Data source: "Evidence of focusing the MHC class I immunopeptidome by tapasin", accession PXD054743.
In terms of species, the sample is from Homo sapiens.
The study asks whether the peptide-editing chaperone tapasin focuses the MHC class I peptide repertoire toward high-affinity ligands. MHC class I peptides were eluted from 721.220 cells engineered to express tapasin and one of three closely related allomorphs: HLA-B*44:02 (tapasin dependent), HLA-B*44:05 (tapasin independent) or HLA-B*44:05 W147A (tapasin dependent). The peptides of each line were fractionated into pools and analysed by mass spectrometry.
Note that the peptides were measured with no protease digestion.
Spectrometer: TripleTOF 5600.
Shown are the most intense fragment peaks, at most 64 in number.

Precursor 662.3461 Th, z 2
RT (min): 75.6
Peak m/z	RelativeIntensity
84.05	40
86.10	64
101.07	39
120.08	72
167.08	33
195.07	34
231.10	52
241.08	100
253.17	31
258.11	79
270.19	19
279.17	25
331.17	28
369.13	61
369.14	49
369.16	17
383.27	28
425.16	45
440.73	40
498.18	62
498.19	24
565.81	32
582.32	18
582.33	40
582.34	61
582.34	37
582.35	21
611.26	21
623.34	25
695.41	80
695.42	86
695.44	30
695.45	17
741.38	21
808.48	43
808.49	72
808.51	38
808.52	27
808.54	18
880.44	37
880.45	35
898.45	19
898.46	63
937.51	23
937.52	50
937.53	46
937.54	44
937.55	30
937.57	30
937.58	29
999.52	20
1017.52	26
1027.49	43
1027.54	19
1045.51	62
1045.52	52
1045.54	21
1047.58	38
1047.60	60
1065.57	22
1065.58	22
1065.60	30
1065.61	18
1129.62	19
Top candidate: EEQELLRFLF, near certain
Modified residues: none
Calculated monoisotopic mass: 1322.6871 Da
Precursor error: -7.1 ppm
Intensity explained: 39%
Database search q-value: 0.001
Source protein: Cell division cycle protein 16 homolog (CDC16, Q13042)
Observed mass: 1322.678 Da
Order not fixed by the main ion series: L9-F10
Interpreted peaks: immonium E-H2O at 84.05; immonium L/I at 86.10; immonium Q at 101.07; immonium F at 120.08; a2 at 231.10; b2-H2O at 241.08; y2 at 279.17; b3-H2O at 369.14; LLR internal at 383.27; b7-H2O 2+ at 440.73; b4-H2O at 498.19; y4 at 582.34; b5-H2O at 611.26; y5 at 695.42; y6 at 808.51; b7-H2O at 880.45; b7 at 898.46; y7 at 937.55; b8-H2O at 1027.54; b8 at 1045.54; y8-H2O at 1047.60; y8 at 1065.61